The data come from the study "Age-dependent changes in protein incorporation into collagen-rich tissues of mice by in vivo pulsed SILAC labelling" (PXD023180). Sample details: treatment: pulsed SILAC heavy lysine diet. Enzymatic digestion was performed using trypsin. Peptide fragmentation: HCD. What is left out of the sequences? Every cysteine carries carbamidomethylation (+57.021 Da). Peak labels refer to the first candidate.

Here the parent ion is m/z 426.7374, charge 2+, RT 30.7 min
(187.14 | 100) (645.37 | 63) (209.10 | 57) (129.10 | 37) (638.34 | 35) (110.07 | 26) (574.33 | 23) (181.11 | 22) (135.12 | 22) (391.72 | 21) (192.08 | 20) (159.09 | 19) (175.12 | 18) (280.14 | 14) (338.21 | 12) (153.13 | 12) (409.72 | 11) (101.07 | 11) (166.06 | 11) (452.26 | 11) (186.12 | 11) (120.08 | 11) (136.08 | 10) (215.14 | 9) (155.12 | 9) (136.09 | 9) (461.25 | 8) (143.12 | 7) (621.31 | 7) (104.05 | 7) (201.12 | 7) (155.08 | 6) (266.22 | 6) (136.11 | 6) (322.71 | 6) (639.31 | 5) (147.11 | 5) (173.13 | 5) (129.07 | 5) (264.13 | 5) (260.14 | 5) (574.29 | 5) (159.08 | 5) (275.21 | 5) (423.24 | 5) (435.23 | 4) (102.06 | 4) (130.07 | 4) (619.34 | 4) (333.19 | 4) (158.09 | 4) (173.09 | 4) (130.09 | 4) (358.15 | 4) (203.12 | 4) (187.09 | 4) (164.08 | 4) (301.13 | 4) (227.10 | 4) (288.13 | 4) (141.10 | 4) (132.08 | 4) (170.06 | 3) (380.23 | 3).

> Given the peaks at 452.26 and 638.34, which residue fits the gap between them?
Taking the difference yields 186.08, in agreement with tryptophan (W), residue mass 186.08.

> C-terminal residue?
Lysine (K).

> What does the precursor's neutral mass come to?
851.460 Da, obtained as 2 × (m/z − 1.00728).

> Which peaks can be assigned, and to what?
153.13  y1
338.21  y3
452.26  y4
638.34  y5
215.14  b2
135.12  y1-H2O
136.11  y1-NH3
435.23  y4-NH3
621.31  y5-NH3
187.14  a2
358.15  internal WNG
101.07  imm. Q
159.09  imm. W

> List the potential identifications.
TLWNGQK[+6.0201]
ID confidence: confident

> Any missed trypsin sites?
Zero.

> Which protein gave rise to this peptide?
Adenylyl cyclase-associated protein 1 (Cap1, P40124), residues 458 to 464.

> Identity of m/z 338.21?
The identity of the m/z 338.21 peak is y3: the last 3 residues (GQK), charge 1+.

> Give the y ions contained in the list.
y1, y3, y4 and y5.